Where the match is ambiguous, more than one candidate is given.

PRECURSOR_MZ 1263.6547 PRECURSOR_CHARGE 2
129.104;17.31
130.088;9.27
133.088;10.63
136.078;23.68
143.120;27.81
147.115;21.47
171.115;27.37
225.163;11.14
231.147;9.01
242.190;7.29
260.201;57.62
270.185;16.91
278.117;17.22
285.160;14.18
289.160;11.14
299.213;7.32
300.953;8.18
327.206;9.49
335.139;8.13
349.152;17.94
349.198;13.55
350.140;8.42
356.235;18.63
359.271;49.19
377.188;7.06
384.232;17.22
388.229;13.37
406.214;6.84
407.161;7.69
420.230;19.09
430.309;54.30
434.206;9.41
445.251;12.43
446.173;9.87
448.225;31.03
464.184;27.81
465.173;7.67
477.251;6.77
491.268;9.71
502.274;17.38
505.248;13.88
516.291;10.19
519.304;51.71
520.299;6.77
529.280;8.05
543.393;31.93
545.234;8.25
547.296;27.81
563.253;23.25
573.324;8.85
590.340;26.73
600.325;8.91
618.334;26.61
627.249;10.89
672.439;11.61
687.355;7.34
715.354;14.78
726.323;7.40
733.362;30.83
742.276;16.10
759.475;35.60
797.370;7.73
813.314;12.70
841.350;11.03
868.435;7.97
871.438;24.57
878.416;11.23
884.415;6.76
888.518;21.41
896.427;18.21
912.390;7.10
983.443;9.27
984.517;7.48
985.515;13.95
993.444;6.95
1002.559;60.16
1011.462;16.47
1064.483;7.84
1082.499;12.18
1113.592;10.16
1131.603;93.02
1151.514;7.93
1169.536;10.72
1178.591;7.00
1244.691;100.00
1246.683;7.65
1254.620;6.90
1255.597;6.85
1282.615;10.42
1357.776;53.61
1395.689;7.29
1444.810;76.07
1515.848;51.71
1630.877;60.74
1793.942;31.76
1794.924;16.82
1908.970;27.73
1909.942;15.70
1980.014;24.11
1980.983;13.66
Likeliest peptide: GIVGGYADYDASLLENESELAVLK (prob. 0.99)
Modified residues: none; Elemental formula: C112H176N26O40; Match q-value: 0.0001; Protein match: Arginine--tRNA ligase (argS, A0A2X0RJB0); Residues whose order the peaks leave open: G1-I2
What each peak is: y1-H2O 129.104, y1-NH3 130.088, immonium Y 136.078, a2 143.120, y1 147.115, b2 171.115, a3 242.190, y2 260.201, b3 270.185, int. GGY 278.117, a4 299.213, b4 327.206, int. YAD 350.140, a5 356.235, y3 359.271, int. VGGY 377.188, b5 384.232, int. GYAD 407.161, y4 430.309, b6-H2O 529.280, y5 543.393, b6 547.296, a7 590.340, b7-H2O 600.325, b7 618.334, y6 672.439, b8-H2O 715.354, b8 733.362, y7 759.475, a9 868.435, b9-H2O 878.416, y8 888.518, b9 896.427, b10-H2O 993.444, y9 1002.559, b10 1011.462, b11-H2O 1064.483, b11 1082.499, y10-H2O 1113.592, y10 1131.603, b12-H2O 1151.514, b12 1169.536, y22^2 1178.591, y11 1244.691, a13 1254.620, b13 1282.615, y12 1357.776, b14 1395.689, y13 1444.810, y14 1515.848, y15 1630.877, y16 1793.942, y17 1908.970, y18 1980.014

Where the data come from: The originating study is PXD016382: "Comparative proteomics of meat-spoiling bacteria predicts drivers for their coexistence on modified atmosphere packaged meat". Conditions of this sample: material: bacterial cells; medium: meat simulation medium; time: exponential growth phase. enzyme=trypsin. Instrument used: Q Exactive HF-X. Fragmentation used: HCD.